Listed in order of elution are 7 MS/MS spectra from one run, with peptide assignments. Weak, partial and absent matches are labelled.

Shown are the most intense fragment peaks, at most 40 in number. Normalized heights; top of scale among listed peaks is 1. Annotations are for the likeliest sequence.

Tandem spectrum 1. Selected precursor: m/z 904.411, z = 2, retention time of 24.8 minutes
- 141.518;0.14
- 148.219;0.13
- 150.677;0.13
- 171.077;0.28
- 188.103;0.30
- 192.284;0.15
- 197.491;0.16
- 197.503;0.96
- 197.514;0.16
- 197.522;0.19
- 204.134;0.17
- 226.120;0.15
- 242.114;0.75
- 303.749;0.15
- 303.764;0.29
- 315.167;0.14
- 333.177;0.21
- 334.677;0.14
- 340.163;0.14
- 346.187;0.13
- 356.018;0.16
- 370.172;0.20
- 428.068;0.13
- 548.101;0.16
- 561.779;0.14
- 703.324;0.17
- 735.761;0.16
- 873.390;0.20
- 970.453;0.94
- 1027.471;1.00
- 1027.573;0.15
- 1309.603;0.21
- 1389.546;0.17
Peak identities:
mz,ion
204.134,y2 +GK
333.177,y3 +E
703.324,y7
873.390,y9 +P(+15.99)G
970.453,y10 +P
1027.471,y11 +G
171.077,b2 +GP(+15.99)
315.167,y3-H2O
242.114,SGP internal
340.163,GPQG internal
370.172,SGPQ internal
Possible peptides:
1) GP(+15.99)SGPQGPSGPP(+15.99)GP(+15.99)AGEEGK (20%)
2) GPSGP(+15.99)QGPSGPP(+15.99)GP(+15.99)AGEEGK (10%)
3) GPSGPQGP(+15.99)SGPP(+15.99)GP(+15.99)AGEEGK (10%)
4) anything else (60%)
Localization is not certain.

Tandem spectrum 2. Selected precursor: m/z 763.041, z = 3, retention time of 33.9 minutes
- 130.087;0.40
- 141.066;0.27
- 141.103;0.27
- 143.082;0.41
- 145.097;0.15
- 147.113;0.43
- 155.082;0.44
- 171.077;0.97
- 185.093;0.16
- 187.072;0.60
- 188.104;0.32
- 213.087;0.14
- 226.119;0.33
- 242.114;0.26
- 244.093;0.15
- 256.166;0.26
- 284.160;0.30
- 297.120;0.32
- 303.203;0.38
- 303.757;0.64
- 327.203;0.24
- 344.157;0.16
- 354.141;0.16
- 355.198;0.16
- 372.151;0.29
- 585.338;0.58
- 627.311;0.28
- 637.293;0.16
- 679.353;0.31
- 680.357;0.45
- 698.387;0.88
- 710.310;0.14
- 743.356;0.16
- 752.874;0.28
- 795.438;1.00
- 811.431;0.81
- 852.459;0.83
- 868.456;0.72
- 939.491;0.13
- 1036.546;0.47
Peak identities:
mz,ion
147.113,y1 +K
303.203,y3 +GV
585.338,y6 +GPQ
698.387,y7 +P(+15.99)
811.431,y8 +P(+15.99)
868.456,y9 +G
939.491,y10 +A
1036.546,y11 +P
752.874,y17²⁺
187.072,b2 +GE
244.093,b3 +G
372.151,b5 +GA
130.087,y1-NH3
354.141,b5-H2O
637.293,b8-H2O
344.157,a5
143.082,P(+15.99)G-CO internal
155.082,GP internal
171.077,P(+15.99)G internal
185.093,AP(+15.99) internal
226.119,PQ internal
242.114,GAP(+15.99) internal
284.160,P(+15.99)GI internal
355.198,AP(+15.99)GI internal
Possible peptides:
1) GEGGAP(+15.99)GIAGPP(+15.99)GGSGPAGP(+15.99)P(+15.99)GPQGVK (30%)
2) anything else (70%)

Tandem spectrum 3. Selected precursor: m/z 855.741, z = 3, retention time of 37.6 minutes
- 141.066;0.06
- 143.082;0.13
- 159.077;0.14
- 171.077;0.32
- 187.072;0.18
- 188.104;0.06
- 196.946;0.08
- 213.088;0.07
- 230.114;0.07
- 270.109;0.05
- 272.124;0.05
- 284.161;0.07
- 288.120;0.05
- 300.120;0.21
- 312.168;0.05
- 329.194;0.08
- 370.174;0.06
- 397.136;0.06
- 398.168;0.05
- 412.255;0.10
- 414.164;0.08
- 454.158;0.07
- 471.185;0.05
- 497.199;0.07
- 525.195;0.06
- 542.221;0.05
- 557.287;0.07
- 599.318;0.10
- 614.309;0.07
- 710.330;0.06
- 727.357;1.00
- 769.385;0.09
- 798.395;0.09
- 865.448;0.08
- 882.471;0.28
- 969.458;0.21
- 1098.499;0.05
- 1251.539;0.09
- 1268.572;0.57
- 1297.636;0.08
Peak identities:
mz,ion
329.194,y3 +GPR
557.287,y5 +PM
614.309,y6 +G
727.357,y7 +P(+15.99)
798.395,y8 +A
969.458,y10 +NG
1098.499,y11 +E
1268.572,y13 +P(+15.99)G
187.072,b2 +GE
288.120,b3 +T
1297.636,b14
312.168,y3-NH3
710.330,y7-NH3
1251.539,y13-NH3
270.109,b3-H2O
398.168,b5-H2O
159.077,a2
143.082,P(+15.99)G-CO internal
171.077,P(+15.99)G internal
230.114,TGA internal
284.161,P(+15.99)GL internal
300.120,P(+15.99)GE internal
412.255,P(+15.99)GLK internal
414.164,P(+15.99)GEN internal
471.185,P(+15.99)GENG internal
542.221,P(+15.99)GENGA internal
Possible peptides:
1) GETGAP(+15.99)GLKGENGLP(+15.99)GENGAP(+15.99)GPMGPR (30%)
2) anything else (70%)

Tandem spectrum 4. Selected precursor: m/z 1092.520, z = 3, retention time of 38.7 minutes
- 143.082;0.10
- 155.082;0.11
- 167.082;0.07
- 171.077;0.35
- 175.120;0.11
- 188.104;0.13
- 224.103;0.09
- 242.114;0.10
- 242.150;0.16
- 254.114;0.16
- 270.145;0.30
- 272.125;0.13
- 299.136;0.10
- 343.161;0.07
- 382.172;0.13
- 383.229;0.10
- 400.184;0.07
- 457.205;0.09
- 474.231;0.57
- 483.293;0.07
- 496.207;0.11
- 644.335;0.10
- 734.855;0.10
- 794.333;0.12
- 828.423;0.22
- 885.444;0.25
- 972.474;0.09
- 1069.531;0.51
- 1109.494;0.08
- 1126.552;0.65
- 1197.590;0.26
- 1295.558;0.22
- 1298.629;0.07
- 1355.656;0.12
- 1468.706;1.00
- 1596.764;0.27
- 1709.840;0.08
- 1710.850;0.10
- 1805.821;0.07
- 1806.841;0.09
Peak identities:
mz,ion
1468.706,y12
734.855,y12²⁺
1596.764,y13 +Q
1709.840,y14 +L
1805.821,b16
242.150,AAV internal
343.161,LDN internal
1710.850,y14 M+1
Possible peptides:
1) LEDAMQAAVQYQDTLQAM(+15.99)FDWLDNTVIK via the M+2 peak (10%)
2) LEDAMQAAVQ(+0.98)YQDTLQAM(+15.99)FDWLDNTVIK via the M+1 peak (5%)
3) LEDAMQ(+0.98)AAVQYQDTLQAM(+15.99)FDWLDNTVIK via the M+1 peak (5%)
4) LEDAMQAAVQYQ(+0.98)DTLQAM(+15.99)FDWLDNTVIK via the M+1 peak (5%)
5) anything else (75%)
Either deamidation, or the instrument picked a heavier isotope.

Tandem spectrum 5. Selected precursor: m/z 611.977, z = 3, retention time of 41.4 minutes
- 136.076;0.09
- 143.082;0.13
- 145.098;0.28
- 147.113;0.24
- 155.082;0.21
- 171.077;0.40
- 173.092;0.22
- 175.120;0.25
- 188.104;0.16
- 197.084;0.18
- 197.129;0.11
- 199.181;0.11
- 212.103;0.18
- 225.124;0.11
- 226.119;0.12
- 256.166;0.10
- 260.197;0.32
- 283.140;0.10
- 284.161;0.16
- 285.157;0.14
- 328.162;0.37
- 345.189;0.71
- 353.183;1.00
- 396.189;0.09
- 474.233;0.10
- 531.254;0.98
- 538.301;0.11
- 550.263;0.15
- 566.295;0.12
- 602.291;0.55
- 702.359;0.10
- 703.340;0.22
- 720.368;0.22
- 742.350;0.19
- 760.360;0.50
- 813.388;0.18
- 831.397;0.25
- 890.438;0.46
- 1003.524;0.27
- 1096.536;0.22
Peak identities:
mz,ion
175.120,y1 +R
345.189,y3 +P(+15.99)G
474.233,y4 +E
531.254,y5 +G
602.291,y6 +A
703.340,y7 +T
760.360,y8 +G
831.397,y9 +A
155.082,b2 +GP
550.263,b6
720.368,b8 +GL
890.438,b10 +P(+15.99)G
1003.524,b11 +L
328.162,y3-NH3
742.350,y8-H2O
813.388,y9-H2O
1096.536,y12-H2O
702.359,b8-H2O
143.082,P(+15.99)G-CO internal
145.098,TA-CO internal
171.077,P(+15.99)G internal
173.092,TA internal
226.119,PQ internal
283.140,GPQ internal
284.161,GLP(+15.99) internal
396.189,P(+15.99)GPQ internal
566.295,P(+15.99)GPQGL internal
Possible peptides:
1) GPP(+15.99)GPQGLP(+15.99)GLAGTAGEP(+15.99)GR (65%)
2) anything else (35%)

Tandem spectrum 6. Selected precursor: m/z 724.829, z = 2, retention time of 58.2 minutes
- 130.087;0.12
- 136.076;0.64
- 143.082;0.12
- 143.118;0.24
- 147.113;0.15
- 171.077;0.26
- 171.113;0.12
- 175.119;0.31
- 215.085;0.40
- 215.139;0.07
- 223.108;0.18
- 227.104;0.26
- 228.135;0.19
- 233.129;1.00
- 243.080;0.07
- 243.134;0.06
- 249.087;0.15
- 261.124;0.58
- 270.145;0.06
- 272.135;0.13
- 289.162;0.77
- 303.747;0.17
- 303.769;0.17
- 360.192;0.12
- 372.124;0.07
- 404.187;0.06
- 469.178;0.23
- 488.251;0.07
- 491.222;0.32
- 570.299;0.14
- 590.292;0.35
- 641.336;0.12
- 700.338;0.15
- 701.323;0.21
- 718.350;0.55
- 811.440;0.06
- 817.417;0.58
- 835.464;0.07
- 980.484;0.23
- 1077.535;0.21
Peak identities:
mz,ion
175.119,y1 +R
289.162,y2 +N
404.187,y3 +D
491.222,y4 +S
590.292,y5 +V
718.350,y6 +Q
817.417,y7 +V
980.484,y8 +Y
1077.535,y9 +P
243.080,b2 +C(+39.99)V
372.124,b3 +E
469.178,b4 +P
272.135,y2-NH3
700.338,y6-H2O
701.323,y6-NH3
215.085,a2
227.104,EP internal
228.135,VQ internal
233.129,PY-CO internal
261.124,PY internal
360.192,PYV internal
488.251,PYVQ internal
136.076,immonium Y
Possible peptides:
1) C(+39.99)VEPYVQVSDNR (75%)
2) anything else (25%)

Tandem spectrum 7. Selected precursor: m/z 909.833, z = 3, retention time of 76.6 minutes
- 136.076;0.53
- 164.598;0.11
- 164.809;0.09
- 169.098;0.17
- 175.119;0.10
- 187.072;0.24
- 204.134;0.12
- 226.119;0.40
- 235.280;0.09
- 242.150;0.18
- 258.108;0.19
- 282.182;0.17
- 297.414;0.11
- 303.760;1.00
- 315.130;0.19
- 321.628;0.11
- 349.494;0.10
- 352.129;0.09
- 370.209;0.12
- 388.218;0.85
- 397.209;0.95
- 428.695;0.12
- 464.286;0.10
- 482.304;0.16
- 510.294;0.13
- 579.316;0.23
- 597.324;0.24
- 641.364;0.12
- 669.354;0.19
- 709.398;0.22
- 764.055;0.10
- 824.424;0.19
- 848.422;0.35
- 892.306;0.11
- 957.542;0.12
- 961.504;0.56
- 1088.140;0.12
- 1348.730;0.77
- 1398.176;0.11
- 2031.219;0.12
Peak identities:
mz,ion
204.134,y2 +GK
388.218,y4 +PS
709.398,y7 +AHL
824.424,y8 +D
1348.730,y13
315.130,b4
669.354,b8
370.209,y4-H2O
242.150,y5-H2O²⁺
641.364,a8
258.108,AGE internal
282.182,LPA internal
397.209,PALD internal
510.294,PALDL internal
597.324,PALDLS internal
Possible peptides:
1) GAGEAGLLPALDLSIPQVSLDAHLPSGK via the M+1 peak (90%)
Calculated monoisotopic mass: 2725.4650 Da
Share of listed intensity explained: 46%
Backbone bonds with an ion: 7 of 27
Source protein: Periaxin (PRX, A0A3Q2I4C1)
Species: Equus caballus

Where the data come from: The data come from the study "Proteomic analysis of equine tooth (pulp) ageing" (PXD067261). In terms of species, the sample is from Equus caballus. The sample was digested using trypsin. Spectra were acquired on Q Exactive HF.